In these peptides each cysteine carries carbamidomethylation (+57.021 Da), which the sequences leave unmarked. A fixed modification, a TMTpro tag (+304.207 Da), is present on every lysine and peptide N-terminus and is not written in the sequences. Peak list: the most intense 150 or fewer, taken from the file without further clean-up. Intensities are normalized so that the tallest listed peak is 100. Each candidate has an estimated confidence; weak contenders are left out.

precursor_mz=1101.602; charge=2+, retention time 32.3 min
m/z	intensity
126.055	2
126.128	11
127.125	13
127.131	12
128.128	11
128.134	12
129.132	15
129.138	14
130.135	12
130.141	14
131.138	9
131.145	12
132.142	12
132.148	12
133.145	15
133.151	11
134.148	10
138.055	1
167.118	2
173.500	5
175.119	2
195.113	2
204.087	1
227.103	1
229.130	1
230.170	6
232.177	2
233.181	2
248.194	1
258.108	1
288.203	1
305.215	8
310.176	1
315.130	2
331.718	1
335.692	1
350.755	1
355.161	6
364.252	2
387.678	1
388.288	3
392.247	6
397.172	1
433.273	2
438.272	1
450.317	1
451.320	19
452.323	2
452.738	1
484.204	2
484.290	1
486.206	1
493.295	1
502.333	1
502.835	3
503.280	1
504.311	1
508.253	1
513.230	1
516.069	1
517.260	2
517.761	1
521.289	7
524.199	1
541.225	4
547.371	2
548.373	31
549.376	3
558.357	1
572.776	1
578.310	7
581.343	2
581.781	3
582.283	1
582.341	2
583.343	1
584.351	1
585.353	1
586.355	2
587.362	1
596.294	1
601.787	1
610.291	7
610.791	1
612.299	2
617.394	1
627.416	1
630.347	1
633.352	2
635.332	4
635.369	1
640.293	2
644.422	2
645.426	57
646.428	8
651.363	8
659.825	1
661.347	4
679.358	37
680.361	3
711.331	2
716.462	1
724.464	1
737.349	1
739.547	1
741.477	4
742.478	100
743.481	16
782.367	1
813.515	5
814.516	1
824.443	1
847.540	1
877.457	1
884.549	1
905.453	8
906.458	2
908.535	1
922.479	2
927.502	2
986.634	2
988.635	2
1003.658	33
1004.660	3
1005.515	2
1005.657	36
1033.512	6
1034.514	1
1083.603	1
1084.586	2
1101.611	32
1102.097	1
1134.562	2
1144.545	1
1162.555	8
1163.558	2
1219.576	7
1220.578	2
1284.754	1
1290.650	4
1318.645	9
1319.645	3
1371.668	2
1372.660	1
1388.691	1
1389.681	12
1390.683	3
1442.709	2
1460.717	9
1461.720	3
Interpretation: SEGTPEQEGVAAPPPK
Estimated confidence: 99%
Modifications: only the fixed ones
Theoretical neutral mass: 2201.1825 Da
Intensity explained: 74%
Bond coverage: 14 of 15
Neutral mass: 2201.189 Da
Order not fixed by the main ion series: P5-E6
Annotation: 451.320 = y1; 548.373 = y2; 645.426 = y3; 742.478 = y4; 813.515 = y5; 884.549 = y6; 392.247 = b1; 521.289 = b2; 578.310 = b3; 679.358 = b4; 905.453 = b6; 1033.512 = b7; 1162.555 = b8; 1219.576 = b9; 1318.645 = b10; 1389.681 = b11; 1460.717 = b12; 627.416 = y3-H2O; 724.464 = y4-H2O; 503.280 = b2-H2O; 661.347 = b4-H2O; 1144.545 = b8-H2O; 1371.668 = b11-H2O; 1442.709 = b12-H2O; 364.252 = a1; 493.295 = a2; 651.363 = a4; 877.457 = a6; 1005.515 = a7; 1134.562 = a8; 1290.650 = a10; 167.118 = internal PP-CO; 195.113 = internal PP; 227.103 = internal PE; 258.108 = internal EQ; 315.130 = internal QEG; 355.161 = internal PEQ; 484.204 = internal PEQE; 541.225 = internal PEQEG; 640.293 = internal PEQEGV; 305.215 = cleaved tag; 126.128 = reporter ion; 127.125 = reporter ion; 127.131 = reporter ion; 128.128 = reporter ion; 128.134 = reporter ion; 129.132 = reporter ion; 129.138 = reporter ion; 130.135 = reporter ion; 130.141 = reporter ion; 131.138 = reporter ion; 131.145 = reporter ion; 132.142 = reporter ion; 132.148 = reporter ion; 133.145 = reporter ion; 133.151 = reporter ion; 134.148 = reporter ion; 452.323 = y1 isotope; 549.376 = y2 isotope; 646.428 = y3 isotope; 680.361 = b4 isotope; 743.481 = y4 isotope; 814.516 = y5 isotope; 906.458 = b6 isotope; 1034.514 = b7 isotope; 1163.558 = b8 isotope; 1220.578 = b9 isotope; 1319.645 = b10 isotope; 1372.660 = b11-H2O isotope; 1390.683 = b11 isotope; 1461.720 = b12 isotope

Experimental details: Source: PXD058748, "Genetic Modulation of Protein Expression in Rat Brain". organism=Rattus norvegicus. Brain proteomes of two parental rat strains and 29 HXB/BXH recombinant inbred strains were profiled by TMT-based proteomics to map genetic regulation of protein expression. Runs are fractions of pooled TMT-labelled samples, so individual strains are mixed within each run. Experimental condition: material: whole brain. The digest was prepared with trypsin. The spectra come from Orbitrap Fusion, and fragmentation was by HCD.